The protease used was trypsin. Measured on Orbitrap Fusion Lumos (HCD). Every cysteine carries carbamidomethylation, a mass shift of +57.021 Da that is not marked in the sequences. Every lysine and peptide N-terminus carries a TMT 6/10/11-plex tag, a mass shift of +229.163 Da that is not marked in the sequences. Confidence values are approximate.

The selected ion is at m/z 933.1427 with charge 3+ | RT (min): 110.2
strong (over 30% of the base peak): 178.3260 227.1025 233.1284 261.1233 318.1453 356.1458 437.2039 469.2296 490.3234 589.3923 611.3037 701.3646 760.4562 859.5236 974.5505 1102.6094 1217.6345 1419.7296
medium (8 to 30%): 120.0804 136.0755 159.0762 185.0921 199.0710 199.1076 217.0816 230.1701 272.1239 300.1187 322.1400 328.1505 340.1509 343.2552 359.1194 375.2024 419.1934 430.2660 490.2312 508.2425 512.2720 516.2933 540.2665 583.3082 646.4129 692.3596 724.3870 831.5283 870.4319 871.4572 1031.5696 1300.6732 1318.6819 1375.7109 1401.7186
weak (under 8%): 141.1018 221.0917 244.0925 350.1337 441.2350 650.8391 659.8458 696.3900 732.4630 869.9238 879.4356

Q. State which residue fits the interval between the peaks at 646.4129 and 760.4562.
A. The two peaks differ by 114.0433; this matches asparagine (N), residue mass 114.0429.

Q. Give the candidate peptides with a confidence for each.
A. IFVGNVDGADTTPEELAALFAPYGT (0.99)

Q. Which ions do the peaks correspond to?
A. 120.0804 (imm F) | 136.0755 (imm Y) | 159.0762 (y2-18) | 199.0710 (internal DT-18) | 199.1076 (internal TP) | 217.0816 (internal DT) | 221.0917 (internal YG) | 227.1025 (internal PE) | 230.1701 (whole tag) | 233.1284 (internal PY-28) | 244.0925 (internal DGA) | 261.1233 (internal PY) | 272.1239 (internal VDG) | 318.1453 (internal PYG) | 322.1400 (y3-18) | 328.1505 (internal TPE) | 340.1509 (y3) | 343.2552 (b1) | 356.1458 (internal PEE) | 359.1194 (internal DGAD) | 419.1934 (y4-18) | 437.2039 (y4) | 469.2296 (internal PEEL) | 490.2312 (y5-18) | 490.3234 (b2) | 508.2425 (y5) | 540.2665 (internal PEELA) | 589.3923 (b3) | 611.3037 (internal PEELAA) | 646.4129 (b4) | 732.4630 (a5) | 760.4562 (b5) | 831.5283 (a6) | 859.5236 (b6) | 974.5505 (b7) | 1031.5696 (b8) | 1102.6094 (b9) | 1217.6345 (b10) | 1300.6732 (b11-18) | 1318.6819 (b11) | 1401.7186 (b12-18) | 1419.7296 (b12)

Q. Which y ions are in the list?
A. y3, y4 and y5.

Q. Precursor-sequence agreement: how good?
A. The computed m/z is 933.1426; the error is therefore +0.1 ppm.

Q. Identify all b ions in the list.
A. b1, b2, b3, b4, b5, b6, b7, b8, b9, b10, b11 and b12.

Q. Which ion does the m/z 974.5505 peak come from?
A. m/z 974.5505 = b7; the first 7 residues (IFVGNVD), charge 1+.